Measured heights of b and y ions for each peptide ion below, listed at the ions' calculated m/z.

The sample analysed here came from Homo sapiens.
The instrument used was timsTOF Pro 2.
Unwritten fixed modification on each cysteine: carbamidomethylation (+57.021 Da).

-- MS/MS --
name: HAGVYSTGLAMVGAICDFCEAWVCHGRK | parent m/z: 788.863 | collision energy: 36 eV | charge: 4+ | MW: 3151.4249
#Mass	Relative %	Annotation
308.148	21	b6++
360.235	4	y3+
365.193	13	b4+
387.182	17	b8++
443.725	20	b9++
479.243	100	b10++
497.294	10	y4+
528.257	12	b5+
544.763	20	b11++
594.298	12	b12++
615.289	9	b6+
622.808	12	b13++
651.795	12	y10++
657.325	10	y5+
658.327	16	b14++
716.336	4	b7+
725.329	11	y11++
756.393	15	y6+
773.358	53	b8+
782.843	12	y12++
794.884	1	b16++
862.858	12	y13++
886.442	27	b9+
919.400	13	y14++
942.473	19	y7+
954.919	16	y15++
957.479	40	b10+
983.429	37	y16++
1013.510	5	y8+
1032.964	18	y17++
1088.519	19	b11+
1098.484	11	y18++
1134.002	14	y19++
1187.588	4	b12+
1190.545	13	y20++
1244.609	7	b13+
1302.583	8	y10+
1315.646	7	b14+
1449.651	4	y11+

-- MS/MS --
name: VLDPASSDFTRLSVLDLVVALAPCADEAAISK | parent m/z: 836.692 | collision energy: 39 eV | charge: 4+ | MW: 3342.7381
#Mass	Relative %	Annotation
328.187	54	b3+
531.250	31	y10++
695.354	64	b13++
744.888	81	b14++
858.944	93	b16++
871.953	20	y17++
915.486	66	b17++
965.020	59	b18++
1021.546	12	y20++
1061.493	43	y10+
1132.530	55	y11+
1245.614	38	y12+
1514.788	100	y15+

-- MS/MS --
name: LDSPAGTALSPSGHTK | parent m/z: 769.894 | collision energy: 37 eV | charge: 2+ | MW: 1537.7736
#Mass	Relative %	Annotation
385.219	67	y3+
626.326	78	y6+
642.309	8	b7+
713.346	50	b8+
713.358	52	y7+
826.430	67	b9+
826.442	100	y8+
897.479	78	y9+
913.463	98	b10+
998.527	39	y10+
1055.548	65	y11+
1126.585	40	y12+
1223.638	66	y13+
1310.670	29	y14+

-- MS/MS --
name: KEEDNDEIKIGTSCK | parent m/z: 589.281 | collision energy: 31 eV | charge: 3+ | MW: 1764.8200
#Mass	Relative %	Annotation
366.146	50	b6++
394.175	38	y3+
397.215	44	y7++
453.758	28	y8++
495.223	24	y4+
518.279	65	y9++
552.245	33	y5+
575.792	45	y10++
607.799	36	b10++
616.257	36	b5+
665.329	100	y6+
690.327	68	y12++
730.349	34	b13++
731.284	27	b6+
754.849	71	y13++
793.424	94	y7+
810.365	49	b14++
819.370	31	y14++
860.327	43	b7+
906.508	23	y8+
973.411	40	b8+
1035.550	23	y9+
1214.590	9	b10+
1379.647	23	y12+

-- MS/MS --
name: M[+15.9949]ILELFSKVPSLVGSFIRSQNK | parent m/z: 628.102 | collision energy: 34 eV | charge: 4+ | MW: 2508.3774
#Mass	Relative %	Annotation
261.127	32	b2+
316.677	13	y5++
374.211	69	b3+
476.246	11	y4+
490.270	43	y8++
503.253	37	b4+
518.780	19	y9++
568.315	45	y10++
616.337	31	b5+
624.857	39	y11++
632.347	46	y5+
668.373	36	y12++
716.899	100	y13++
745.432	12	y6+
766.433	44	y14++
850.438	24	b7+
873.997	29	y16++
892.500	20	y7+
939.526	31	b17++
947.531	34	y17++
978.533	25	b8+
979.532	25	y8+
1036.553	61	y9+
1135.622	37	y10+
1174.654	23	b10+
1248.706	11	y11+
1335.738	36	y12+
1432.791	28	y13+

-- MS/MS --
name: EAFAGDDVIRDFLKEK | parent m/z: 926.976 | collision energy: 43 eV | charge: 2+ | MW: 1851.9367
#Mass	Relative %	Annotation
404.250	82	y3+
664.403	40	y5+
706.268	44	b7+
779.430	100	y6+
918.420	50	b9+
935.531	56	y7+
1147.683	47	y9+
1189.548	38	b11+
1262.710	37	y10+
1336.617	21	b12+

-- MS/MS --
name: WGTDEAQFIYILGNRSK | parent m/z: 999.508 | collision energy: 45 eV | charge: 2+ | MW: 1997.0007
#Mass	Relative %	Annotation
460.183	67	b4+
561.310	43	y5+
589.225	79	b5+
674.394	100	y6+
787.478	61	y7+
788.321	51	b7+
950.542	70	y8+
1048.473	84	b9+
1063.626	38	y9+
1210.694	44	y10+
1211.537	62	b10+
1324.621	71	b11+
1338.753	37	y11+
1409.790	7	y12+
1437.705	48	b12+

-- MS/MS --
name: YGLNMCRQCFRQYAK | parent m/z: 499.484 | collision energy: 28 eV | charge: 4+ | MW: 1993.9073
#Mass	Relative %	Annotation
334.176	12	b3+
381.213	6	y3+
448.219	20	b4+
509.272	25	y4+
512.229	23	b8++
579.260	6	b5+
592.244	16	b9++
628.819	7	y9++
708.835	38	y10++
774.355	25	y11++
807.858	20	b12++
812.441	26	y6+
831.377	100	y12++
972.472	22	y7+

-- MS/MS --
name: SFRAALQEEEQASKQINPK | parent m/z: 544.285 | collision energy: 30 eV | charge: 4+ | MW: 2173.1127
#Mass	Relative %	Annotation
244.166	31	y2+
267.145	11	b5++
358.208	25	y3+
387.716	14	b7++
391.209	53	b3+
452.238	46	b8++
462.246	74	b4+
507.291	64	y9++
533.283	100	b5+
571.812	46	y10++
599.351	28	y5+
636.333	49	y11++
645.310	50	b11++
646.367	55	b6+
700.854	58	y12++
727.446	72	y6+
764.884	17	y13++
774.426	32	b7+
814.478	30	y7+
821.426	24	y14++
885.515	47	y8+
892.463	36	y16++
903.468	14	b8+
1013.574	30	y9+
1032.511	20	b9+
1142.616	26	y10+
1271.659	15	y11+

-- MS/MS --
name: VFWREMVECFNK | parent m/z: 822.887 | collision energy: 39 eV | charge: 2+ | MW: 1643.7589
#Mass	Relative %	Annotation
261.156	46	y2+
568.255	68	y4+
697.297	77	y5+
718.367	55	b5+
796.366	51	y6+
849.408	63	b6+
948.476	100	b7+
1077.519	36	b8+
1237.549	80	b9+
1384.618	73	b10+
1398.629	52	y10+
1498.661	89	b11+

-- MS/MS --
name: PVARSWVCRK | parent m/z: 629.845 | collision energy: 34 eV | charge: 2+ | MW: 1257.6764
#Mass	Relative %	Annotation
424.267	76	b4+
562.313	42	y4+
697.378	23	b6+
748.392	58	y5+
796.446	31	b7+
835.424	100	y6+
1062.562	69	y8+
1161.631	64	y9+

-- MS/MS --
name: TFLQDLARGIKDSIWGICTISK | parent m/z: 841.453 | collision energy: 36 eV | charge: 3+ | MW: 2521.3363
#Mass	Relative %	Annotation
234.145	37	y2+
362.207	35	b3+
448.277	51	y4+
490.266	24	b4+
501.772	61	b9++
605.293	100	b5+
608.307	42	y5+
679.875	52	b12++
704.369	70	y12++
718.377	27	b6+
721.391	45	y6+
723.391	61	b13++
778.413	65	y7+
779.933	71	b14++
872.973	45	b15++
902.991	20	y16++
958.025	48	b17++
964.492	28	y8+
1002.537	61	b9+
1017.046	70	y18++
1077.576	38	y9+
1081.075	63	y19++
1115.621	57	b10+
1137.617	47	y20++
1164.608	19	y10+
1211.152	42	y21++
1279.635	39	y11+
1358.743	13	b12+
1407.730	22	y12+

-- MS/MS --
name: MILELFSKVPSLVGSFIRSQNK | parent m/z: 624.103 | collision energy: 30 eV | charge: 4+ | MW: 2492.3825
#Mass	Relative %	Annotation
245.132	39	b2+
261.156	16	y2+
358.216	14	b3+
389.214	17	y3+
476.246	22	y4+
481.773	55	b8++
487.258	24	b4+
490.270	18	y8++
518.780	46	y9++
531.307	16	b9++
568.315	35	y10++
600.343	14	b5+
624.857	15	y11++
632.347	12	y5+
668.373	63	y12++
716.899	100	y13++
745.432	8	y6+
747.411	20	b6+
766.433	13	y14++
801.452	7	b15++
830.481	18	y15++
834.443	8	b7+
873.997	13	y16++
874.986	12	b16++
892.500	11	y7+
947.531	13	y17++
962.538	8	b8+
979.532	13	y8+
1004.073	22	y18++
1036.553	33	y9+
1061.606	10	b9+
1068.594	15	y19++
1135.622	7	y10+
1245.691	7	b11+
1358.775	9	b12+
1432.791	10	y13+

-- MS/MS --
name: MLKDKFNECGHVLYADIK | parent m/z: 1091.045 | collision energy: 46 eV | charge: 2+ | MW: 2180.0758
#Mass	Relative %	Annotation
373.227	65	b3+
446.261	76	y4+
609.324	100	y5+
722.408	57	y6+
1006.503	41	b8+
1015.557	68	y9+
1360.614	23	b11+
1459.682	30	b12+